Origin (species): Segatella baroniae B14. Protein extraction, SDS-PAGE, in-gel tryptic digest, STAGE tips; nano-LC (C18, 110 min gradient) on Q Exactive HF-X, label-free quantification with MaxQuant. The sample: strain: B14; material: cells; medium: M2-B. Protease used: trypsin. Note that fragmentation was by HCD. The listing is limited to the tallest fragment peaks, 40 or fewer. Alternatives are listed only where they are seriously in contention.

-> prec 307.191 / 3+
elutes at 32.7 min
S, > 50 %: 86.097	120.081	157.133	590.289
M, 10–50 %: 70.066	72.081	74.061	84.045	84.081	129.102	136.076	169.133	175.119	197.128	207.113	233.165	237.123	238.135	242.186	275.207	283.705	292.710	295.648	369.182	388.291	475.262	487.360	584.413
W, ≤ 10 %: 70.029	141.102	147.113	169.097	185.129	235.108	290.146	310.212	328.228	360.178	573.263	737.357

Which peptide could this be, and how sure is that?
1. TYAPVIKK [0.99]

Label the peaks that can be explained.
imm. P (70.07), imm. V (72.08), y1++ (74.06), imm. K-NH3 (84.08), imm. L/I (86.10), y1-H2O (129.10), imm. Y (136.08), y1 (147.11), a2 (237.12), y2 (275.21), y5++ (292.71), internal PVI (310.21), y6++ (328.23), y3 (388.29), y4 (487.36), y5 (584.41)

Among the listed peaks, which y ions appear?
y1, y2, y3, y4, y5 and y6.

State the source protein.
Phosphoribosylformylglycinamidine cyclo-ligase (purM, D8DWU8), residues 266 to 273.

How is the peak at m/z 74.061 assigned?
The ion y1++ gives the peak at m/z 74.061; it corresponds to the last residue (K), charge 2+.

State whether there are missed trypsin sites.
1, on the C-terminal side of K7.